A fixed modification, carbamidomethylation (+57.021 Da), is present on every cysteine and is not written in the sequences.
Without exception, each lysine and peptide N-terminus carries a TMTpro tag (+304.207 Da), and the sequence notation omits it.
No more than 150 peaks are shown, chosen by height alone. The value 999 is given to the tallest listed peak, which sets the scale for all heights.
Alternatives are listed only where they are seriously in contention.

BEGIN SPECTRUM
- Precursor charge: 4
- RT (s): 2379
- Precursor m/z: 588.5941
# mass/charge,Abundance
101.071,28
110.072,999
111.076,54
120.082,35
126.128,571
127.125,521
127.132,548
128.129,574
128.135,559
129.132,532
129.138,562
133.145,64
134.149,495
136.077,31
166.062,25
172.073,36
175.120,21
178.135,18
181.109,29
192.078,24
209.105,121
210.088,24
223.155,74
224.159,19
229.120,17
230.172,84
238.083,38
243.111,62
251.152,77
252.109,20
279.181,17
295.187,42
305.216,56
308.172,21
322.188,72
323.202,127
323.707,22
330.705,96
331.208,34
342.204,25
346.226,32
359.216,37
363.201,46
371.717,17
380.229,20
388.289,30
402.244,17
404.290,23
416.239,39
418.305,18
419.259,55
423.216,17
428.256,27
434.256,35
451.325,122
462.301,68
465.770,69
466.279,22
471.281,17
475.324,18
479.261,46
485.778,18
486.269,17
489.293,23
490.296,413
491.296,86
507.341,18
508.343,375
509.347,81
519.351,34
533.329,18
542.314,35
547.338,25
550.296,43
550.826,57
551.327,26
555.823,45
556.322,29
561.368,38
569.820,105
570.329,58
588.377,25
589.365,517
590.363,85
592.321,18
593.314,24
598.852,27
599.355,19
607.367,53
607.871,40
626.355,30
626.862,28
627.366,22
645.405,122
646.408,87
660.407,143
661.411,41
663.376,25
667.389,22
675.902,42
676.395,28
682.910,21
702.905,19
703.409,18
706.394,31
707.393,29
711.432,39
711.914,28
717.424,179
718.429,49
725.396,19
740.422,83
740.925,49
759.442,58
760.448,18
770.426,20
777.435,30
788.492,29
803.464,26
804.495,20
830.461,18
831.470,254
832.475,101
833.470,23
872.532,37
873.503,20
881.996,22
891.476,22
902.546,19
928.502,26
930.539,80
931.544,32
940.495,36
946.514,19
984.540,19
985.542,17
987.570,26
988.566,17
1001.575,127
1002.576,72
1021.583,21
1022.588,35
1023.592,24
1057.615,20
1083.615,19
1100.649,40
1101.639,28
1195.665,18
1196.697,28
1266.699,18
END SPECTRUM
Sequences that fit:
#1 GGAVAGNVAHILDLNHGK, probability 99%
Mods: only the fixed ones
Chemical formula: C91[13C]14H173N27[15N]4O29
Backbone bonds with an ion: 16 of 17
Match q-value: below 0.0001
Measured neutral mass: 2350.347 Da
Marked peaks: 110.07: imm H | 128.13: reporter | 126.13: reporter | 129.14: reporter | 128.14: reporter | 127.13: reporter | 129.13: reporter | 127.13: reporter | 134.15: reporter | 490.30: b3 | 508.34: y2 | 831.47: b7 | 717.42: b6 | 660.41: b5 | 323.20: y3^2 | 1001.58: b9 | 451.33: y1 | 645.41: y3 | 209.11: internal AH | 569.82: b10^2 | 832.48: b7 M+1 | 646.41: y3 M+1 | 491.30: b3 M+1 | 740.42: b13^2 | 509.35: y2 M+1 | 930.54: b8 | 251.15: internal HI | 223.16: internal HI-28 | 1002.58: b9 M+1 | 322.19: internal AHI | 462.30: a3 | 133.15: reporter | 243.11: internal AGN | 759.44: y4 | 550.83: y7^2 | 305.22: intact tag | 419.26: b2 | 111.08: imm H M+1 | 607.37: y8^2 | 718.43: b6 M+1 | 740.93: b13^2 M+1 | 479.26: internal HILD | 675.90: y9^2 | 661.41: b5 M+1 | 607.87: y8^2 M+1 | 1100.65: y7 | 872.53: y5 | 172.07: internal GN | 542.31: y7-17^2 | 931.54: b8 M+1 | 626.36: b11^2 | 181.11: internal AH-28 | 1196.70: y8-17 | 626.86: b11^2 M+1 | 598.85: y8-17^2 | 428.26: y5-17^2 | 987.57: y6 | 551.33: y7^2 M+1 | 342.20: internal ILD | 882.00: y14^2 | 627.37: b11^2 M+2 | 323.71: y3^2 M+1 | 667.39: y9-17^2 | 308.17: internal VAH | 682.91: b12^2 | 873.50: y14-17^2 | 252.11: internal NH | 380.23: y4^2 | 984.54: b9-17 | 599.36: y8-17^2 M+1 | 1083.62: y7-17 | 224.16: internal HI-28 M+1 | 702.91: y10-17^2 | 902.55: a8 | 485.78: y6-17^2 | 760.45: y4 M+1 | 703.41: y10-17^2 M+1 | 985.54: b9-17 M+1 | 988.57: y6 M+1 | 371.72: y4-17^2 | 229.12: internal LD

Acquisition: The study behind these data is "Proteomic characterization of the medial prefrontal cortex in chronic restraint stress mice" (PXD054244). organism=Mus musculus. Experimental condition: material: medial prefrontal cortex. Digestion enzyme: trypsin. Measurements were performed with Orbitrap Fusion Lumos as the instrument.